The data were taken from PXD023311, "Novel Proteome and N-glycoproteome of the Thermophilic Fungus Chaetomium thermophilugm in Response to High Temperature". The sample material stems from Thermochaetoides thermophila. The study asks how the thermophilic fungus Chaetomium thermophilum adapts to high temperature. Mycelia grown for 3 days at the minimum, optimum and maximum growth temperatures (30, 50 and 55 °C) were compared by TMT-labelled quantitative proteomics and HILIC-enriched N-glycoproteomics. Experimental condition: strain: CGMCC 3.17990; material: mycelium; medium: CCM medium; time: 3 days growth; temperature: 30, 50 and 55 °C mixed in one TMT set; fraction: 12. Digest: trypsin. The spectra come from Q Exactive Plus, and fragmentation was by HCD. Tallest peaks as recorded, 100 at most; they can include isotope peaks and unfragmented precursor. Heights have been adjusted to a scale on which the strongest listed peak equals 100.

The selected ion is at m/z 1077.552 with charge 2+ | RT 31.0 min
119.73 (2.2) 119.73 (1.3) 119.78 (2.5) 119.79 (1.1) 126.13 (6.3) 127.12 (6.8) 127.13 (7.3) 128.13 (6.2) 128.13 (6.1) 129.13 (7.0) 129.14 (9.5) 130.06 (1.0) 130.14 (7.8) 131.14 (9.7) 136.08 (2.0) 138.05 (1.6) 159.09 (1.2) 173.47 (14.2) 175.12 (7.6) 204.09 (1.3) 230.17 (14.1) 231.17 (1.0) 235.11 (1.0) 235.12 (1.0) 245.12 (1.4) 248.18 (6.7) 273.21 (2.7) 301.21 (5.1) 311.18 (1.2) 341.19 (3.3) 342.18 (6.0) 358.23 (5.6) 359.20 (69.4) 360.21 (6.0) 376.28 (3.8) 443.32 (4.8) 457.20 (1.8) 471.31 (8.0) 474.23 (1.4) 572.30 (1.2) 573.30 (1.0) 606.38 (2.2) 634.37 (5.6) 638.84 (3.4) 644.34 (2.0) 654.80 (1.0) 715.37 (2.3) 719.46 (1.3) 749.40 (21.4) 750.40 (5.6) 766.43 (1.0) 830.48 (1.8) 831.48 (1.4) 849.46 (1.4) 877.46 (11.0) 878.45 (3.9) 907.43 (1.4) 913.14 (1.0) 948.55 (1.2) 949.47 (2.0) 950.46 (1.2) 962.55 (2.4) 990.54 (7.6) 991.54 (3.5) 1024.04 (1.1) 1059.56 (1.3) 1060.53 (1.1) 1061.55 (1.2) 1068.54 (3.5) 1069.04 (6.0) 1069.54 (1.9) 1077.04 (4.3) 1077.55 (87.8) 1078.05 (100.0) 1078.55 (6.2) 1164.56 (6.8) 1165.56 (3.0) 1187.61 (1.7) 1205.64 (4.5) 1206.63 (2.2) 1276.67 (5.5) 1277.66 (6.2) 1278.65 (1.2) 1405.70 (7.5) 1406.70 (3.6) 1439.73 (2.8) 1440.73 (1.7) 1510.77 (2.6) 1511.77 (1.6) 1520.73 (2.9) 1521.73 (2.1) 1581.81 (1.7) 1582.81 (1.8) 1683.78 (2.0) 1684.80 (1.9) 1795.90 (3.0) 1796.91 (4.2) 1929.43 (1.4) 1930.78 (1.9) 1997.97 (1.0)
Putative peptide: [+229.1629]-AGLYDQISQAYAAVDPSR
P(correct): 99%
Formula: C92[13C]4H149N24[15N]O31; Intensity explained: 88%; Bond coverage: 15 of 17; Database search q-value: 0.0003; Organism: Chaetomium thermophilum
What each peak is: tag reporter 126.13; tag reporter 127.12; tag reporter 127.13; tag reporter 128.13; tag reporter 128.13; tag reporter 129.13; tag reporter 129.14; tag reporter 130.14; tag reporter 131.14; Y immonium 136.08; y1 175.12; cleaved tag 230.17; cleaved tag M+1 231.17; int AY 235.11; y2-NH3 245.12; a1 273.21; b1 301.21; y3-H2O 341.19; y3-NH3 342.18; b2 358.23; y3 359.20; y3 M+1 360.21; a3 443.32; y4-NH3 457.20; b3 471.31; y4 474.23; a4 606.38; b4 634.37; y6 644.34; y7 715.37; b5 749.40; b5 M+1 750.40; a6 849.46; b6 877.46; y9 949.47; a7 962.55; b7 990.54; b7 M+1 991.54; b8-H2O 1059.56; precursor-H2O^2 1068.54; precursor-NH3^2 1069.04; precursor-NH3^2 M+1 1069.54; precursor^2 1077.55; precursor^2 M+1 1078.05; precursor^2 M+2 1078.55; y11 1164.56; y11 M+1 1165.56; b9-H2O 1187.61; b9 1205.64; b9 M+1 1206.63; b10 1276.67; y12 1277.66; y12 M+1 1278.65; y13 1405.70; y13 M+1 1406.70; b11 1439.73; b11 M+1 1440.73; b12 1510.77; b12 M+1 1511.77; y14 1520.73; y14 M+1 1521.73; b13 1581.81; b13 M+1 1582.81; y15 1683.78; y15 M+1 1684.80; b15 1795.90; b15 M+1 1796.91